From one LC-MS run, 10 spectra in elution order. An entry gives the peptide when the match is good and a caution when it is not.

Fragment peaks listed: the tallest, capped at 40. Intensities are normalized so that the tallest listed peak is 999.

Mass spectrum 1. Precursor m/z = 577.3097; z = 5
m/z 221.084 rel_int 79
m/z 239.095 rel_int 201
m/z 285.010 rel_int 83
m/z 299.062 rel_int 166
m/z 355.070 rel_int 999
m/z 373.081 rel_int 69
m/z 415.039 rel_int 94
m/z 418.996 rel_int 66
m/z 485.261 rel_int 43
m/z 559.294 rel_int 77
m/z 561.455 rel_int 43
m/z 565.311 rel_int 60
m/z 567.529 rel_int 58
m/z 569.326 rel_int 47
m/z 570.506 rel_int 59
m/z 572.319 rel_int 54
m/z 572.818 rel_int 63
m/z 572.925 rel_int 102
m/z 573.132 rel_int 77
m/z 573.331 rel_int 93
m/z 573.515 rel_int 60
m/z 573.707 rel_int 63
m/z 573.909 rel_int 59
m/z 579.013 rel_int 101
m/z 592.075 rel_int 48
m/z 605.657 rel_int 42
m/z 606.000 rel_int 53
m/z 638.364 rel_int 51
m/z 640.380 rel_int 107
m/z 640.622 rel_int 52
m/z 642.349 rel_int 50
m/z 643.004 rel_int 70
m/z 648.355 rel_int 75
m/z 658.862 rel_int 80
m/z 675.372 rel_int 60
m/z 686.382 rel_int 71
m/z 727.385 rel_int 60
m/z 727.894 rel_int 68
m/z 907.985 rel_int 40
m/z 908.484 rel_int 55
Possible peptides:
1. DAKLHSSSLQFTLHC(+57.02)ALQANRTALAK as its M+1 isotope 60%
2. another sequence or form 40%
Ion assignments:
mz,ion
485.261,y13^3
565.311,b5
573.515,prec-18^5
573.707,prec-17^5
573.909,prec-17^5+i
605.657,y16^3
648.355,y17^3
658.862,y12^2
727.385,y13^2
907.985,y16^2
908.484,y16^2+i

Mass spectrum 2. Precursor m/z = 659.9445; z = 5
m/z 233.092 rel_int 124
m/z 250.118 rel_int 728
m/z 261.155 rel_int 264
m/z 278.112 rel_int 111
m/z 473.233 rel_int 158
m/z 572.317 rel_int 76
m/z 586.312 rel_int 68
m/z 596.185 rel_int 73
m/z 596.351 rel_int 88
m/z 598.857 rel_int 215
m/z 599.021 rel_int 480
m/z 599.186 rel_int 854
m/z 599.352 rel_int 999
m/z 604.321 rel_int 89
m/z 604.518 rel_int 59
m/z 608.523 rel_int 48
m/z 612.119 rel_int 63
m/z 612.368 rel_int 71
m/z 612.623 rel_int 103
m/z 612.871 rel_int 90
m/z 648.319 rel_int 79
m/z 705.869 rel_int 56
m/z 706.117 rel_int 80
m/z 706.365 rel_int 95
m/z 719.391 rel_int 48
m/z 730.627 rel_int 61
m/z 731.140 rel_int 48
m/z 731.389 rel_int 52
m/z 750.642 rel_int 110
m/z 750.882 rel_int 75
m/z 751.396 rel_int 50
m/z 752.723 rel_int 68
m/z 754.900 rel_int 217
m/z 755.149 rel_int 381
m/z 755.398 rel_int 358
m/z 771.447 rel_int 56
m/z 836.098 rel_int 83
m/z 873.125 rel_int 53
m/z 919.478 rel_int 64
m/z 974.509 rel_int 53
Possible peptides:
1. NYPVWQHITLTTLRSHFEANNGKLPDNK as its M+2 isotope 75%
2. NYPVWQHITLTTLRSHFEANN(+0.98)GKLPDNK as its M+1 isotope 10%
3. another sequence or form 15%
A deamidated peptide is hard to tell from a heavier isotope of the unmodified one.
Ion assignments, assuming the first:
mz,ion
250.118,a2
261.155,y2
278.112,b2
473.233,y4
586.312,y5
604.321,b15^3
648.319,internal PVWQH
752.723,y20^3
836.098,y22^3
974.509,b16^2

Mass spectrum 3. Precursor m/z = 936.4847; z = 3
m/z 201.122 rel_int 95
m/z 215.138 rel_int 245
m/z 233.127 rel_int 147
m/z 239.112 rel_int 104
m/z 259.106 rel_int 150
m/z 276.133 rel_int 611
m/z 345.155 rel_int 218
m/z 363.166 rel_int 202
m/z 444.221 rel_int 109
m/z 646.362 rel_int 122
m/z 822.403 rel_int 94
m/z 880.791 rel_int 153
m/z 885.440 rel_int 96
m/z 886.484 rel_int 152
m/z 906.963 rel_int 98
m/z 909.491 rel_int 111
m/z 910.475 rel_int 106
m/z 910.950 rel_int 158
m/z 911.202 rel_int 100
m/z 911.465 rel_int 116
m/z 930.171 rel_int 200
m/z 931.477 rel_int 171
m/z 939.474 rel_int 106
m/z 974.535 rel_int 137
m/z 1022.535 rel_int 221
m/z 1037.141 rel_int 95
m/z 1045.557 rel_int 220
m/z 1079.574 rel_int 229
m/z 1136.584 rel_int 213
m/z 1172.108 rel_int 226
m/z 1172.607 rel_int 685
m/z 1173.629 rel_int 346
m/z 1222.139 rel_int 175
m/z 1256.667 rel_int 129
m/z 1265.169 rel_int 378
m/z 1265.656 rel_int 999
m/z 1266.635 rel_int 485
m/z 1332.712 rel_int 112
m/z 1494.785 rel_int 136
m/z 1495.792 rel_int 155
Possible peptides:
1. FQSVADLC(+57.02)LYLYSAKAQVTGQSARK as its M+3 isotope 90%
Ion assignments:
mz,ion
201.122,internal VT
259.106,b2-17
276.133,b2
345.155,b3-18
363.166,b3
444.221,b4-18
646.362,y6
906.963,b16-18^2
974.535,y9
1022.535,y18^2
1045.557,y10
1136.584,y20^2
1172.108,y21^2
1172.607,b21^2
1256.667,y23-17^2
1265.169,y23^2
1494.785,y14
1495.792,y14+i

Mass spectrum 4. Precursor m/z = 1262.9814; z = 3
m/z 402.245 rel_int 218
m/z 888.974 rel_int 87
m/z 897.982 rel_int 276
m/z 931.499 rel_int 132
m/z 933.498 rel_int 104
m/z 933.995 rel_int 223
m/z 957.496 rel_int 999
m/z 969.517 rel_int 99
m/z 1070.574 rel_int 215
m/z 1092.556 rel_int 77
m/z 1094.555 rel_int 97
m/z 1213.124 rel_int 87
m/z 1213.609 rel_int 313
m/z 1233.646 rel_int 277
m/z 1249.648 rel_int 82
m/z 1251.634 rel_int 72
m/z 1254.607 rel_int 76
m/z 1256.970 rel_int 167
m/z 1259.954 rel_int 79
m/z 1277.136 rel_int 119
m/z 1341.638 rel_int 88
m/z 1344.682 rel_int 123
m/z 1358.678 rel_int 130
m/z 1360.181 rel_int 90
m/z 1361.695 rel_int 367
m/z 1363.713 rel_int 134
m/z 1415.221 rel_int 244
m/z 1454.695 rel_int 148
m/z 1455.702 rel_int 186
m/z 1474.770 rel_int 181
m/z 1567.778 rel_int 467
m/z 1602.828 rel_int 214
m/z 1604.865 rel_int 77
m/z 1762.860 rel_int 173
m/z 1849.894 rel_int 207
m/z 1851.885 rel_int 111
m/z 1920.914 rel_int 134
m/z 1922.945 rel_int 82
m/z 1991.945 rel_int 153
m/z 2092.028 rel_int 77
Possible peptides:
1. NTPVRYTVYC(+57.02)SLIKVAASC(+57.02)GAIQYIPTELDQVR as its M+1 isotope 99%
Ion assignments:
mz,ion
402.245,y3
888.974,b15-18^2
897.982,b15^2
931.499,b8
933.498,b16^2
933.995,b16^2+i
957.496,y8
1070.574,y9
1092.556,b19^2
1094.555,b9
1213.124,b22^2
1233.646,y10
1254.607,b10
1256.970,prec-17^3
1277.136,b23^2
1341.638,b11
1344.682,y11-17
1358.678,b24^2
1361.695,y11
1415.221,b25^2
1454.695,b12
1455.702,b12+i
1474.770,y12
1567.778,b13
1602.828,y14
1762.860,y15
1849.894,y16
1920.914,y17

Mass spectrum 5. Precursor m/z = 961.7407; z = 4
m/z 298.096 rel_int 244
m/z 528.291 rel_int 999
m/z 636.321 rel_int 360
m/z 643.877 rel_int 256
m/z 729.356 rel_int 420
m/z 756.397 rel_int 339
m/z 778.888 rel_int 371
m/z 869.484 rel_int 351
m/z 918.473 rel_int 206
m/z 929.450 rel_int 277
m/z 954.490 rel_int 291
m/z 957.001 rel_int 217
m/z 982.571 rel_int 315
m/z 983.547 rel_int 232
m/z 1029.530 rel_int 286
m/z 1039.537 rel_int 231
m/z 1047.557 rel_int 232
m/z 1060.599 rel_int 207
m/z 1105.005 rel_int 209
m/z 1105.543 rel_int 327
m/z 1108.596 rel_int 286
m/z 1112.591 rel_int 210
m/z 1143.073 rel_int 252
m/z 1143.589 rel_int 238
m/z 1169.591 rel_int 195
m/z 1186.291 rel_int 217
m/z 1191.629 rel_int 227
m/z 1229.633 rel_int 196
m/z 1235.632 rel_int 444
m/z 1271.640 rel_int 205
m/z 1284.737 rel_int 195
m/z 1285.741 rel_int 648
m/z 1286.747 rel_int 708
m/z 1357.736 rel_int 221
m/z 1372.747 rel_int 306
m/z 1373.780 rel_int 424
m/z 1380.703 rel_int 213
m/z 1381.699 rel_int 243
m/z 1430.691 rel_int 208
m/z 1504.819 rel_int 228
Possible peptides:
1. HC(+57.02)GALRVLNSYWVGEDSTYKFFEVILIDPFHK as its M+3 isotope 90%
Ion assignments:
mz,ion
298.096,b2
528.291,y4
636.321,b11^2
729.356,b12^2
756.397,y6
778.888,b13^2
869.484,y7
929.450,b16^2
982.571,y8
1105.005,b19^2
1105.543,y18-18^2
1143.073,y19^2
1271.640,b11
1357.736,y11
1504.819,y12

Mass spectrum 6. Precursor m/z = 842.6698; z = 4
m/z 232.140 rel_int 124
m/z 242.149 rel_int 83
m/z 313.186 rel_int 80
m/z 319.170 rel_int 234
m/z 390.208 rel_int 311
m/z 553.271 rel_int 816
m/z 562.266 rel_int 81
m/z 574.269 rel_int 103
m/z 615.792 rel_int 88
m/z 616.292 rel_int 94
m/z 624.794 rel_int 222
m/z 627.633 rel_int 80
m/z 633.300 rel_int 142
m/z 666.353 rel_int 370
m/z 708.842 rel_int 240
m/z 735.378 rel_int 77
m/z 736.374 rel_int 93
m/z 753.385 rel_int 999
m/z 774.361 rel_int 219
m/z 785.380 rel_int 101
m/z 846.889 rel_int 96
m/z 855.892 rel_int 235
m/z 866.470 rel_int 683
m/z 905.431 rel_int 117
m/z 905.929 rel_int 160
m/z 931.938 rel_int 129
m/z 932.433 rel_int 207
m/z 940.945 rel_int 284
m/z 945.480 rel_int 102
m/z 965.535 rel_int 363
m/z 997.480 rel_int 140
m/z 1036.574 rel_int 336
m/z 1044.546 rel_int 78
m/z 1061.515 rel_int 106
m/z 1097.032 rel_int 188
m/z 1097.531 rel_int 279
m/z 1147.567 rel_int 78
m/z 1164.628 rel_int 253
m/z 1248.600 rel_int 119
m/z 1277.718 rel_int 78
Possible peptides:
1. KMTQIM(+15.99)FEAFNTPAMYVAIQAVLSLYASGR 40%
2. KM(+15.99)TQIMFEAFNTPAMYVAIQAVLSLYASGR 25%
3. KMTQIMFEAFNTPAM(+15.99)YVAIQAVLSLYASGR 25%
The doubt is over which residue is modified.
Ion assignments, assuming the first:
mz,ion
232.140,y2
242.149,internal QI
313.186,internal AIQ
319.170,y3
390.208,y4
553.271,y5
562.266,internal PAMYV
633.300,internal PAMYVA
666.353,y6
735.378,y7-18
753.385,y7
866.470,y8
965.535,y9
1036.574,y10
1164.628,y11
1277.718,y12

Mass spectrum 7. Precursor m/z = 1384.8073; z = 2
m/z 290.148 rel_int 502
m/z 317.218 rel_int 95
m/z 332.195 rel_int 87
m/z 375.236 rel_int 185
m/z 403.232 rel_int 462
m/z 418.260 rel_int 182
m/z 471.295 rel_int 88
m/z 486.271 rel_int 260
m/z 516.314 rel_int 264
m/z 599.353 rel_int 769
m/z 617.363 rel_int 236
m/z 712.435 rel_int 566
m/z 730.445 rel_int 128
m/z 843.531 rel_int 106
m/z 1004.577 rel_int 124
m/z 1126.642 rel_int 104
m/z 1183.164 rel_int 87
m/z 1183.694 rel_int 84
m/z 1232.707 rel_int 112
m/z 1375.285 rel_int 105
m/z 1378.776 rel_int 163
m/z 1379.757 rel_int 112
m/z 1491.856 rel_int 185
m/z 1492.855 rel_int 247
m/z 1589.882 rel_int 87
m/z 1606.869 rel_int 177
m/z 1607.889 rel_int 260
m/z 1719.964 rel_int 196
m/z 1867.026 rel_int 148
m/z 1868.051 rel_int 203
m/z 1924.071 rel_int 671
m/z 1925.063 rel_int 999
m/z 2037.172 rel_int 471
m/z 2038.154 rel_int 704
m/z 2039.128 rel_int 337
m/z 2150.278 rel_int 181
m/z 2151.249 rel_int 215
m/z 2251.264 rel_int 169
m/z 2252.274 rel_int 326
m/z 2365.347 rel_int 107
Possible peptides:
1. AAFLLTILGFIDIFARPTAGFITGLK as its M+2 isotope 99%
Ion assignments:
mz,ion
290.148,b3
317.218,y3
332.195,internal AFL
375.236,a4
403.232,b4
418.260,y4
516.314,b5
599.353,b6-18
617.363,b6
712.435,b7-18
730.445,b7
843.531,b8
1004.577,y10
1375.285,prec-17^2
1378.776,y13
1491.856,y14
1492.855,y14+i
1589.882,y15-17
1606.869,y15
1719.964,y16
1867.026,y17
1924.071,y18
1925.063,y18+i
2037.172,y19
2251.264,y21
2252.274,y21+i

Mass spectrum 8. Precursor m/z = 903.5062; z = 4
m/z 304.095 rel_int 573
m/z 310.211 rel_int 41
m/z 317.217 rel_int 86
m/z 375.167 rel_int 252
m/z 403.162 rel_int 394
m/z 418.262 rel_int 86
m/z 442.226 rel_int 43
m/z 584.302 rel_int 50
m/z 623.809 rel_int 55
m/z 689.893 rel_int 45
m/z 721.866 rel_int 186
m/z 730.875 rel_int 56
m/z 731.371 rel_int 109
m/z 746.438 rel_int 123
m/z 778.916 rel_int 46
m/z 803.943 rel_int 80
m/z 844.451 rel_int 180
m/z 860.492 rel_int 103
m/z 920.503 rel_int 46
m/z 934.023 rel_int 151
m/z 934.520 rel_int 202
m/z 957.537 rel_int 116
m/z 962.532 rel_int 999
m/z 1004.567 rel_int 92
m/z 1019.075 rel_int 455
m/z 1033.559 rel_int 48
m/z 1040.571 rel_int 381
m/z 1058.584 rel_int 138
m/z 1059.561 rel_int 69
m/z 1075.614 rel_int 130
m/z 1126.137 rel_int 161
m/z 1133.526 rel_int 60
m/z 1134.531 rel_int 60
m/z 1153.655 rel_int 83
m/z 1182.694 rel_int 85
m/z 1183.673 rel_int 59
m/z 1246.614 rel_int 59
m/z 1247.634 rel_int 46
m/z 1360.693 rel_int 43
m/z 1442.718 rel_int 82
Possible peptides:
1. DMGVPDTKAAFLLTILGFIDIFARPTAGFITGLK as its M+1 isotope 90%
Ion assignments:
mz,ion
304.095,b3
317.217,y3
375.167,a4
403.162,b4
418.262,y4
442.226,internal PDTK
584.302,internal PDTKAA
623.809,b12^2
689.893,y13^2
721.866,b14-18^2
730.875,b14^2
731.371,b14^2+i
746.438,y14^2
778.916,b15-17^2
803.943,y15^2
860.492,y16^2
934.023,y17^2
934.520,y17^2+i
962.532,y18^2
1004.567,y10
1019.075,y19^2
1075.614,y20^2
1126.137,y21^2
1133.526,b11
1134.531,b11+i
1182.694,y22^2
1246.614,b12
1442.718,b14-18

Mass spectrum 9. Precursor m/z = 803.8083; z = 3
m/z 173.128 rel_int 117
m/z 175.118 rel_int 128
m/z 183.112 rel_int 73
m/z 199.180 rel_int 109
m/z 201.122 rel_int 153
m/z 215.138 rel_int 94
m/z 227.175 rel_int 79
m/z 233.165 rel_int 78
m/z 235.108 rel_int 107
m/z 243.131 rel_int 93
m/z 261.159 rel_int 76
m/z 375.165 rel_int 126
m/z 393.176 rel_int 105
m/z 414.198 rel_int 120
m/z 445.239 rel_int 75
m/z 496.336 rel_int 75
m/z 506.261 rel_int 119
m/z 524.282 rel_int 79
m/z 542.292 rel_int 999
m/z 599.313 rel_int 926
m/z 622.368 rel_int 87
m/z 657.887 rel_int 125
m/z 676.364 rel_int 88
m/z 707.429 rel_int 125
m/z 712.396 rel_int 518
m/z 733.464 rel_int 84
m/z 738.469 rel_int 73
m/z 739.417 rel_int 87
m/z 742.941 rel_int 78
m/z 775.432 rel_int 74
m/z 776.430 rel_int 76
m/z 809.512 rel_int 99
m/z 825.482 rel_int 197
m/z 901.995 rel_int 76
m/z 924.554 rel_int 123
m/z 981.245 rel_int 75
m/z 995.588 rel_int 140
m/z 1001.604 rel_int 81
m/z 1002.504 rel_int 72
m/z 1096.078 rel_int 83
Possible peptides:
1. FSSAIGLVLLLEAVAVLIGPPSGGK as its M+1 isotope 99%
Ion assignments:
mz,ion
199.180,internal LL-28
215.138,internal LE-28
227.175,internal LL
235.108,b2
243.131,internal LE
261.159,y3
375.165,b4-18
393.176,b4
445.239,y5
506.261,b5
524.282,y6-18
542.292,y6
599.313,y7
676.364,b7
712.396,y8
775.432,b8
776.430,b8+i
825.482,y9
924.554,y10
995.588,y11
1001.604,b10

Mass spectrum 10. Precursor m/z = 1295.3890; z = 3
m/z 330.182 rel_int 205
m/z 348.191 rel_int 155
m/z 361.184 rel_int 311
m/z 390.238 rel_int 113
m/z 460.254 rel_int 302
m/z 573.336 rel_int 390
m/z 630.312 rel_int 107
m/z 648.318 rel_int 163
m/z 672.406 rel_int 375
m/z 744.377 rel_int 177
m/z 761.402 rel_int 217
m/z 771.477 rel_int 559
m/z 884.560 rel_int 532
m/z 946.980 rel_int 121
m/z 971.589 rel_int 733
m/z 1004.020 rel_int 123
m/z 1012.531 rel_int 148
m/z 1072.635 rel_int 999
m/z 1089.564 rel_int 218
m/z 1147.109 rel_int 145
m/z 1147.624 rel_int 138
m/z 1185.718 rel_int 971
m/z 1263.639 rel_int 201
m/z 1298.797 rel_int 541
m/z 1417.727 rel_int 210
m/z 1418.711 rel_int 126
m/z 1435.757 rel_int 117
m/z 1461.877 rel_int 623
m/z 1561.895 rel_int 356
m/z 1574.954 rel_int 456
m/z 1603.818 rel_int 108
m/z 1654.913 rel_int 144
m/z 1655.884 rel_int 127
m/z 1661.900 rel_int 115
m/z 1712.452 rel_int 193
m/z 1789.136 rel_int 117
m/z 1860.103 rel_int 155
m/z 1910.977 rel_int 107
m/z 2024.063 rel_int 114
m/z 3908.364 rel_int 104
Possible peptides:
1. ISFINWPWTDFFRSLIATILYLITSIVVLVEGR as its M+1 isotope 99%
Ion assignments:
mz,ion
330.182,b3-18
348.191,b3
361.184,y3
390.238,internal ILY
460.254,y4
573.336,y5
672.406,y6
744.377,b6-17
761.402,b6
771.477,y7
884.560,y8
946.980,b15-18^2
971.589,y9
1004.020,b16-17^2
1012.531,b16^2
1072.635,y10
1089.564,b18-18^2
1185.718,y11
1298.797,y12
1461.877,y13
1561.895,y27^2
1574.954,y14
1654.913,y28^2
1712.452,b29^2
1860.103,y17
1910.977,b15
2024.063,b16

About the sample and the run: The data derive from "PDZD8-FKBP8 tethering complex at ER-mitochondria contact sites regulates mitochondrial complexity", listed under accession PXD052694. The sample was sourced from Mus musculus. Proximity labeling with TurboID knocked into the endogenous Pdzd8 locus of mouse Neuro2a cells was used to identify proteins near PDZD8 at ER-mitochondria contact sites. Cells were labeled with biotin and biotinylated peptides were enriched and identified by LC-MS/MS. Biotin 50 µM 30 min labeling; SDS lysis, acetone precipitation, urea denaturation, reduction/alkylation, trypsin digestion, streptavidin bead enrichment of biotinylated peptides; nano-LC C18 120 min gradient, Q Exactive Plus, top-15 HCD DDA. Conditions of this sample: strain: Neuro2a; material: cells; genotype: Pdzd8-V5-TurboID knock-in; treatment: biotin; dose: 50 µM; time: 30 min; medium: DMEM complete; extract: streptavidin-enriched biotinylated peptides. Cleavage enzyme: trypsin.